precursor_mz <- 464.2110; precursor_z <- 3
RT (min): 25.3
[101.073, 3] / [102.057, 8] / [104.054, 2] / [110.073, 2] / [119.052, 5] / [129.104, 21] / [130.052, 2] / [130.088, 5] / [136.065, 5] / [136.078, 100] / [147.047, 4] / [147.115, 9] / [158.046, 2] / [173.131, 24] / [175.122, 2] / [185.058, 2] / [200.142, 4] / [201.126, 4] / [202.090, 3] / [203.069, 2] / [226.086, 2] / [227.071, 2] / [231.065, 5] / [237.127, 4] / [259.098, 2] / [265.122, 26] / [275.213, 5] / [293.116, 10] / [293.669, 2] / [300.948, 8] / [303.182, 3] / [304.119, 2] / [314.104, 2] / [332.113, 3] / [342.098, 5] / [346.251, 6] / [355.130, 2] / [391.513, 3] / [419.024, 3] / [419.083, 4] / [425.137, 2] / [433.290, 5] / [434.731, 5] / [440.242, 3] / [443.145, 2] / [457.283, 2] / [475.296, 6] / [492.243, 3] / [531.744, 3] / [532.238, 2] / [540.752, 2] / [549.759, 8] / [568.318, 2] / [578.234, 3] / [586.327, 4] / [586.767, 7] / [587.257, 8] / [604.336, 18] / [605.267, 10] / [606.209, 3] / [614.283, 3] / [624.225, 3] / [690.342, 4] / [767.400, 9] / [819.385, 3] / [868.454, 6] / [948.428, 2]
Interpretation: YEN[Deamidated]DTYEEAKK
ID confidence: 0.99
Mods: deamidation on N3
Mass error: +12.6 ppm
Intensity explained: 67%
Bonds covered: 10 of 10
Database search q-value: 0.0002
Observed mass: 1389.611 Da
Order not shown by the fragments: none
Marked peaks: 102.057 = imm E, 129.104 = y1-H2O, 130.088 = y1-NH3, 136.078 = imm Y, 147.115 = y1, 200.142 = internal-AK, 203.069 = internal-N[Deamidated]D-CO, 231.065 = internal-N[Deamidated]D, 259.098 = internal-EE, 265.122 = a2, 275.213 = y2, 293.116 = b2, 293.669 = y5-H2O++, 314.104 = internal-N[Deamidated]DT-H2O, 332.113 = internal-N[Deamidated]DT, 346.251 = y3, 434.731 = y7++, 457.283 = y4-H2O, 475.296 = y4, 492.243 = y8++, 540.752 = y9-H2O++, 549.759 = y9++, 586.327 = y5-H2O, 604.336 = y5, 605.267 = y10-H2O++, 606.209 = b5-H2O, 614.283 = y10++, 624.225 = b5, 767.400 = y6, 868.454 = y7

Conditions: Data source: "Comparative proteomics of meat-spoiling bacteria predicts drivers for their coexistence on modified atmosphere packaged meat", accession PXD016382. Conditions of this sample: material: bacterial cells; medium: meat simulation medium; time: exponential growth phase. Enzyme used for proteolysis: trypsin. Which instrument and fragmentation? Q Exactive HF-X and HCD.